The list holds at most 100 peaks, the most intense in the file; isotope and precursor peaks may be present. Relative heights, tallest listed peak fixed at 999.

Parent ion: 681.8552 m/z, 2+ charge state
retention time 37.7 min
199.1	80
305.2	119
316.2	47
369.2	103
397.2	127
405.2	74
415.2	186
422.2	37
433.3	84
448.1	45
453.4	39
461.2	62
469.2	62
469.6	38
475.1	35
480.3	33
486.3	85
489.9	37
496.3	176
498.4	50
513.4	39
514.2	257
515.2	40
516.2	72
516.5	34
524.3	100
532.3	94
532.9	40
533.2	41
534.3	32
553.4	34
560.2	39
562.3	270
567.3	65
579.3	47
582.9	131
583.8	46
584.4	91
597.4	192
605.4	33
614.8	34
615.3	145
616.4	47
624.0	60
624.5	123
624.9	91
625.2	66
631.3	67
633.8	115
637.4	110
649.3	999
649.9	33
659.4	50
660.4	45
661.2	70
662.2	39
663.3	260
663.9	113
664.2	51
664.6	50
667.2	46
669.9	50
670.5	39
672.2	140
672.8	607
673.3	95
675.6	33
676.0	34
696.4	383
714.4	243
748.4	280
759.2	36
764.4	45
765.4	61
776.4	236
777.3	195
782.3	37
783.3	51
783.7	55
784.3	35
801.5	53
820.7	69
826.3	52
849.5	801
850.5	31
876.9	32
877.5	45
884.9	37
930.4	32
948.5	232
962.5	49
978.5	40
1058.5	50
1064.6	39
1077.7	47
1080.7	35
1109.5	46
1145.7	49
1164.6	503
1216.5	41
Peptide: VVSEVTVSEQSAK (confidence 0.99)
Modified residues: none; Calculated monoisotopic mass: 1361.7038 Da; Explained intensity: 58%; Cleavages seen: 9 of 12; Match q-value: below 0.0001; Source protein: Aspartoacylase (AB1Y20_009779, A0AB34K621); Protein's organism: Prymnesium parvum; Neutral mass: 1361.696 Da; Residues whose order the peaks leave open: S3-E4, A12-K13
Ion assignments: 649.3 is y6, 849.5 is y8, 672.8 is parent-H2O 2+, 1164.6 is y11, 696.4 is b7-H2O, 748.4 is y7, 562.3 is y5, 514.2 is b5, 714.4 is b7, 948.5 is y9, 597.4 is b6-H2O, 415.2 is b4, 496.3 is b5-H2O, 615.3 is b6, 582.9 is y11 2+, 397.2 is b4-H2O, 305.2 is y3, 486.3 is a5, 433.3 is y4, 199.1 is b2, 631.3 is y6-H2O, 801.5 is b8, 1058.5 is b10, 1145.7 is b11, 616.4 is b6 isotope, 515.2 is b5 isotope, 930.4 is b9, 850.5 is y8 isotope

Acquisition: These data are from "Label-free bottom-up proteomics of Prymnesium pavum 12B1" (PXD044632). organism=Prymnesium parvum. Recorded for this sample: strain: 12B1; material: lyophilized cell pellet; extract: tryptic peptides (urea/SDS lysate). Digestion protease: trypsin. Instrument: Orbitrap Fusion, CID. Fragment m/z values are accurate only to about 0.5.